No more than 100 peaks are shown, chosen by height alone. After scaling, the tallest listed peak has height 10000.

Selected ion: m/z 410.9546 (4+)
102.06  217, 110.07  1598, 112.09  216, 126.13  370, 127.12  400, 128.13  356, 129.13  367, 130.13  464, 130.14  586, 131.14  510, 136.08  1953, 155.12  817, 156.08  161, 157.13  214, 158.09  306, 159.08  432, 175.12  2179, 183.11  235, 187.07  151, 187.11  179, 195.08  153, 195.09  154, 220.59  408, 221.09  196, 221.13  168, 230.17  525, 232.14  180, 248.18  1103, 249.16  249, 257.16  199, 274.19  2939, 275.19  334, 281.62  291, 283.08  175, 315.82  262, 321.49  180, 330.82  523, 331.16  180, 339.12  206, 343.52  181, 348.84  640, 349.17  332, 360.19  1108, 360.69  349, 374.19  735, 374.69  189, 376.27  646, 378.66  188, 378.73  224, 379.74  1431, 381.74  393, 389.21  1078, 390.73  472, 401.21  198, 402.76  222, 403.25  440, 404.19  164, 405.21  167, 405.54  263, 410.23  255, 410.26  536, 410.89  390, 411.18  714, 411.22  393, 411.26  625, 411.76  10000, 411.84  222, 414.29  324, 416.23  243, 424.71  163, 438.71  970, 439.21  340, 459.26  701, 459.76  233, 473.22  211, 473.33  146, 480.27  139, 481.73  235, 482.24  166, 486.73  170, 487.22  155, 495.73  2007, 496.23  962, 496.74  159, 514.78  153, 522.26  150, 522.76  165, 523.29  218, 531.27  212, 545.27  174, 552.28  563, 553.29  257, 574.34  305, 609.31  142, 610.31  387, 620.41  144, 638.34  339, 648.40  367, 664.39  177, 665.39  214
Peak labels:
175.12  y1
274.19  y2
389.21  y3
552.28  y4
416.23  b2
553.29  b3
610.31  b4
374.19  b5++
438.71  b6++
495.73  b7++
330.82  b7+++
545.27  b8++
158.09  y1-NH3
257.16  y2-NH3
486.73  b7-H2O++
487.22  b7-NH3++
195.09  internal HG
102.06  imm E
110.07  imm H
112.09  imm R-NH3
136.08  imm Y
230.17  intact tag
126.13  tag reporter
127.12  tag reporter
128.13  tag reporter
129.13  tag reporter
130.13  tag reporter
130.14  tag reporter
131.14  tag reporter
275.19  y2 13C
331.16  b7+++ 13C
374.69  b5++ 13C
439.21  b6++ 13C
496.23  b7++ 13C
496.74  b7++ 13C2
Possible identities:
1. (tmt)-GEHGHENVYDVR | 0.99
Modified residues: a TMT 6/10/11-plex tag on the N-terminus | Molecular formula: C67[13C]4H106N21[15N]O23 | Calculated mass: 1639.7906 Da | Precursor error: -0.8 ppm | Share of listed intensity explained: 42% | Bond coverage: 10 of 11 | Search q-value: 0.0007 | Taxon: Oceanidesulfovibrio marinus | Measured neutral mass: 1639.789 Da

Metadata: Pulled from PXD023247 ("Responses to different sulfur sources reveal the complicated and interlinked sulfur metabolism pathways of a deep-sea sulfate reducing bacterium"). This sample is of Oceanidesulfovibrio marinus origin. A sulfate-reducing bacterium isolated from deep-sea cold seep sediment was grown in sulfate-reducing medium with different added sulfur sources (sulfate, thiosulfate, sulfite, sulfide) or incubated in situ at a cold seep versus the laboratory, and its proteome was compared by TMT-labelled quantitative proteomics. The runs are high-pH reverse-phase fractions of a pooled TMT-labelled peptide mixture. Experimental condition: run type: fraction series; strain: CS1; material: cells. The digesting enzyme was trypsin. How were the spectra acquired? On Q Exactive Plus, using HCD.